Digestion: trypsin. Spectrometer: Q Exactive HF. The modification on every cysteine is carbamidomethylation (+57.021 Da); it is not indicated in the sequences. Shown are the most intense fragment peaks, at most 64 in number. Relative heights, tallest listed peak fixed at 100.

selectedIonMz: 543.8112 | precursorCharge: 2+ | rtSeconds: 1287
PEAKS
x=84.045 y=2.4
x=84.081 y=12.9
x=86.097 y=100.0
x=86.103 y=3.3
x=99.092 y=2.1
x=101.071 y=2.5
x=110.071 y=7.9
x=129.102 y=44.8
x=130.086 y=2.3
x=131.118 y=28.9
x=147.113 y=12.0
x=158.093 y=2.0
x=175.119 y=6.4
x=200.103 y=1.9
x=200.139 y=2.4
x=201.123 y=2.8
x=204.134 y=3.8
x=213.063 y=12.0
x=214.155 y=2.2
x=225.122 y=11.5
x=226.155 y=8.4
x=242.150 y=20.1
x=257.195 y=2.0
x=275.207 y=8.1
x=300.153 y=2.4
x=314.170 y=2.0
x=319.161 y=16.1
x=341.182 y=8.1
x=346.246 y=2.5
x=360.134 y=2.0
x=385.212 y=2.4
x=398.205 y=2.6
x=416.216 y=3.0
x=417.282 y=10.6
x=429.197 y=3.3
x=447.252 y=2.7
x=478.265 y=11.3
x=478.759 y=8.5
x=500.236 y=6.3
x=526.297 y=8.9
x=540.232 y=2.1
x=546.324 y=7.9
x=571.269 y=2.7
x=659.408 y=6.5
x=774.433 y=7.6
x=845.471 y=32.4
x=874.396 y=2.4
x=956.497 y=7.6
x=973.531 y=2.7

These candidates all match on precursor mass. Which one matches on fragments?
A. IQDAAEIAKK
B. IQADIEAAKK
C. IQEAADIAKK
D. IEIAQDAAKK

B. Matched b and y ions per candidate: 7 for A, 10 for B, 6 for C and 5 for D.

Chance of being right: 99%
Fragment assignments: 84.05 immonium E-H2O; 84.08 immonium K-NH3; 86.10 immonium L/I; 101.07 immonium Q; 129.10 y(1)-H2O; 130.09 y(1)-NH3; 147.11 y(1); 200.10 int(QA); 200.14 int(AK); 214.16 a(2); 225.12 b(2)-NH3; 242.15 b(2); 257.20 y(2)-H2O; 275.21 y(2); 300.15 int(ADI); 314.17 int(IEA); 346.25 y(3); 417.28 y(4); 429.20 int(ADIE); 478.27 y(9)-H2O(2+); 478.76 y(9)-NH3(2+); 546.32 y(5); 659.41 y(6); 774.43 y(7); 845.47 y(8); 956.50 y(9)-NH3; 973.53 y(9)